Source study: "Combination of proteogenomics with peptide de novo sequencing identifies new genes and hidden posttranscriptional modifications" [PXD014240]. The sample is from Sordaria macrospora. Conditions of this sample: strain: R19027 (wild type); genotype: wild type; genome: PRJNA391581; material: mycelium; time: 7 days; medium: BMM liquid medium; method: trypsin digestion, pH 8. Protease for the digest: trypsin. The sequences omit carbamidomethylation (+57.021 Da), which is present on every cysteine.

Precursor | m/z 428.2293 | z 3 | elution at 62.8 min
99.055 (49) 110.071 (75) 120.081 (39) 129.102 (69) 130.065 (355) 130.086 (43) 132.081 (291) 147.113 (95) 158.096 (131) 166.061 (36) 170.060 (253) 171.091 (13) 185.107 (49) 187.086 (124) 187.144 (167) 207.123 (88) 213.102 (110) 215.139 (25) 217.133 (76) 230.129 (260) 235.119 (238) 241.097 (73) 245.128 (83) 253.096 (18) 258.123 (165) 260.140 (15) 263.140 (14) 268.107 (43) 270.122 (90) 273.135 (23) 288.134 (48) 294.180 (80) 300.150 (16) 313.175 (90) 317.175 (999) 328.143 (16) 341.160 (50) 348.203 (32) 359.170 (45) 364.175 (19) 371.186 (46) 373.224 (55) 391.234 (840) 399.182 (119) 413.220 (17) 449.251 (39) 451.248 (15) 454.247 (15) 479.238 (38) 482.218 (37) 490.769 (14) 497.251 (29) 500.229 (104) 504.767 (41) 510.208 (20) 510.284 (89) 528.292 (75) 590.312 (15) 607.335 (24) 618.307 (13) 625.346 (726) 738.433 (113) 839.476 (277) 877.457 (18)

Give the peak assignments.
147.113 = y1; 294.180 = y2; 391.234 = y3; 528.292 = y4; 625.346 = y5; 313.175 = y5++; 738.433 = y6; 839.476 = y7; 258.123 = b2; 129.102 = y1-H2O; 130.086 = y1-NH3; 373.224 = y3-H2O; 510.284 = y4-H2O; 504.767 = y8-NH3++; 230.129 = a2; 187.144 = internal-TI-CO; 207.123 = internal-PH-CO; 215.139 = internal-TI; 217.133 = internal-PF-CO; 235.119 = internal-PH; 245.128 = internal-PF; 260.140 = internal-WT-CO; 270.122 = internal-WT-H2O; 288.134 = internal-WT; 341.160 = internal-AWT-H2O; 348.203 = internal-IPH; 359.170 = internal-AWT; 449.251 = internal-TIPH; 479.238 = internal-PHPF; 110.071 = imm. H; 120.081 = imm. F

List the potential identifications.
WAWTIPHPFK
Confidence: very high, 99%